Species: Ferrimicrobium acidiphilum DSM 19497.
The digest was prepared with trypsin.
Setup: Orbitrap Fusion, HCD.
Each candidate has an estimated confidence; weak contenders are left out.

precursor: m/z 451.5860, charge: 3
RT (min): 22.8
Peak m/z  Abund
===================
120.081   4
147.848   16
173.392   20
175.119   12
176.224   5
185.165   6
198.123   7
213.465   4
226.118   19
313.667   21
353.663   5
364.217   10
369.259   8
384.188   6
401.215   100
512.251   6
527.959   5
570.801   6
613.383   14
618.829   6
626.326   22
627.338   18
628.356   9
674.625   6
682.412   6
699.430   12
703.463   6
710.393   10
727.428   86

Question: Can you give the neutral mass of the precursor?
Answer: Using (m/z − 1.00728) × 3, the mass is 1351.736 Da.

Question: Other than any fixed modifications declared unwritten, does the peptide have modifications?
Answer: No.

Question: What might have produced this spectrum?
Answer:
1. VLRPFNPQPER	0.99

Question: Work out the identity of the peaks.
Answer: y1 at 175.119; y3 at 401.215; y5 at 626.326; y5^2+ at 313.667; y9^2+ at 570.801; y10^2+ at 627.338; b3 at 369.259; b5 at 613.383; b6 at 727.428; b6^2+ at 364.217; y3-17 at 384.188; y4-17 at 512.251; y10-17^2+ at 618.829; b6-17 at 710.393; a2 at 185.165; a6 at 699.430; int. PQ-28 at 198.123; int. PQ at 226.118; imm. F at 120.081

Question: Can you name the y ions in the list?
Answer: y1, y3, y5, y9 and y10.

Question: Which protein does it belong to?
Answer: Cell division protein SepF (sepF, A0A0D8FWK0), residues 68 to 78.